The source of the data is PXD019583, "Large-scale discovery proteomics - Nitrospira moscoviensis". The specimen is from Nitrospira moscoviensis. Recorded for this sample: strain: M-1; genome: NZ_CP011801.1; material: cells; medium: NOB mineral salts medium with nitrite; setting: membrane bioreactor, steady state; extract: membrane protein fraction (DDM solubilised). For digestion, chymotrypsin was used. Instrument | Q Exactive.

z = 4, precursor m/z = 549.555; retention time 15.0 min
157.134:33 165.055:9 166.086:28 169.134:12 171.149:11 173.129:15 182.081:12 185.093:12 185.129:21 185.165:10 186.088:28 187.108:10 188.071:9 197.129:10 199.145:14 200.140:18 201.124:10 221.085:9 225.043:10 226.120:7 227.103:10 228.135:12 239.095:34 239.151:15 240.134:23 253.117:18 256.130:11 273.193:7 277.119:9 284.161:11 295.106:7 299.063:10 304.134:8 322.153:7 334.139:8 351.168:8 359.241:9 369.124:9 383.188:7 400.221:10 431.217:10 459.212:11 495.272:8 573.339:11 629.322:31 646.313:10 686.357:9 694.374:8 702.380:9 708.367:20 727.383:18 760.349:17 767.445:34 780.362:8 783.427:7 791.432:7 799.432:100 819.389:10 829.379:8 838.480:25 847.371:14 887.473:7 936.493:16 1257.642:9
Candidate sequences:
1. LATTVQKPVPSHHPEVDRAL (high, 90%)
Chemical formula: C97H159N29O29
Explained intensity: 33%
Bonds covered: 9 of 19
Taxon: Nitrospira moscoviensis
Precursor neutral mass: 2194.191 Da
Residues the ladder does not order: L1-A2, T3-Q6, P8-V9, P10-H12, V16-D17, R18-L20
Annotated peaks: 799.43 is y7, 157.13 is a2, 629.32 is y11^2, 185.13 is b2, 727.38 is y13^2, 936.49 is y8, 573.34 is y5, 459.21 is internal-PSHH, 284.16 is internal-VPS, 400.22 is y7^2, 359.24 is y3, 702.38 is y6, 1257.64 is y11, 791.43 is y14^2, 322.15 is internal-PSH